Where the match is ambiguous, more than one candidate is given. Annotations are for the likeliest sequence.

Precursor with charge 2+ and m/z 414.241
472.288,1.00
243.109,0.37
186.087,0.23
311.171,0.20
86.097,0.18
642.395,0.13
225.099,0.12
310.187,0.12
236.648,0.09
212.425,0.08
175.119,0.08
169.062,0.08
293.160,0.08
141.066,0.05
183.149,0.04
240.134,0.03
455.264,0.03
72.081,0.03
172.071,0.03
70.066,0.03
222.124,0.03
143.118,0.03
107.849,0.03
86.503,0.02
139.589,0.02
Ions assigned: 175.119: y1 +R; 472.288: y4 +PLS; 236.648: y4^2; 642.395: y6 +GI; 186.087: b2 +AN; 243.109: b3 +G; 455.264: y4-NH3; 169.062: b2-NH3; 225.099: b3-H2O; 172.071: int(NG); 70.066: Imm-P; 86.097: Imm-L/I
Putative peptide: ANGIPLSR (near certain)
Modifications: none
Chemical formula: C35H62N12O11
Theoretical neutral mass: 826.4661 Da
Share of listed intensity explained: 76%

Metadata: The sample originates from Microbacterium sp. Recorded for this sample: strain: Viu2A. The peptides come from proteins digested with trypsin. The mass spectrometer was Q Exactive HF.